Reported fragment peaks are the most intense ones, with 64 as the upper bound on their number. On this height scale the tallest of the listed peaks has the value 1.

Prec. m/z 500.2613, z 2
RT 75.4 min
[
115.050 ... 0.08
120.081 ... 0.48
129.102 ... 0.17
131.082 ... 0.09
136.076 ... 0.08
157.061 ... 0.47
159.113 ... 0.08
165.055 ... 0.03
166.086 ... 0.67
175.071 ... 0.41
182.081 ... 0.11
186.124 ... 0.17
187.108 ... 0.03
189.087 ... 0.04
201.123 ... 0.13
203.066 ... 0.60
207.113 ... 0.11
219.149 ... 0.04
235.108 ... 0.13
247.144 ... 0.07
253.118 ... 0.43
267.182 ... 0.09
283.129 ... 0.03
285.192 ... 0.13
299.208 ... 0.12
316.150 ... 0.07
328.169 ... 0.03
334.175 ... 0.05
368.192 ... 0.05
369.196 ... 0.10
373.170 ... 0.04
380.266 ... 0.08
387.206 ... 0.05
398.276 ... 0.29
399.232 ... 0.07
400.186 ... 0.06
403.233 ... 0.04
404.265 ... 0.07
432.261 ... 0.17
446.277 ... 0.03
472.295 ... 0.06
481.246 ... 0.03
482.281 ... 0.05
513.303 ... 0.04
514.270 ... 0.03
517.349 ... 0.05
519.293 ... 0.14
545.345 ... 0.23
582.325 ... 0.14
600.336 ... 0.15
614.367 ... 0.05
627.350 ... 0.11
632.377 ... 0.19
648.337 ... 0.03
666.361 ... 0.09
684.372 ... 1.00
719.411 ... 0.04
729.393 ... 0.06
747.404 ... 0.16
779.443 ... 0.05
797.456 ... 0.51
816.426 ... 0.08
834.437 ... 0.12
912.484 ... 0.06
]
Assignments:
- y1 +F, 166.086
- y2 +S, 253.118
- y3 +F, 400.186
- y5 +KV, 627.350
- y6 +G, 684.372
- y7 +L, 797.456
- y7 2+, 399.232
- y8 +D, 912.484
- b2 +SD, 203.066
- b3 +L, 316.150
- b4 +G, 373.170
- b6 +KV, 600.336
- b7 +F, 747.404
- b8 +S, 834.437
- y2-H2O, 235.108
- y4-H2O, 481.246
- y6-H2O, 666.361
- y6-NH3 2+, 334.175
- y7-H2O, 779.443
- b6-H2O, 582.325
- b7-H2O, 729.393
- b8-H2O, 816.426
- a2, 175.071
- a7, 719.411
- GK internal, 186.124
- VF-CO internal, 219.149
- VF internal, 247.144
- GKV internal, 285.192
- LGK internal, 299.208
- LGKV internal, 398.276
- GKVF internal, 432.261
- imm. F, 120.081
Ranking:
- SDLGKVFSF | secure
Modified residues: none
Cleavages seen: 7 of 8
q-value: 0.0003
Taxon: Homo sapiens
Observed mass: 998.508 Da
Residues the ladder does not order: K5-V6

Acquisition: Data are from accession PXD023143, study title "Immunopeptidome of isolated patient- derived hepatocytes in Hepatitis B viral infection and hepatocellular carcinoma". This one is from Homo sapiens. Protease: none. The instrument in this experiment was Orbitrap Fusion Lumos; ions were fragmented by HCD.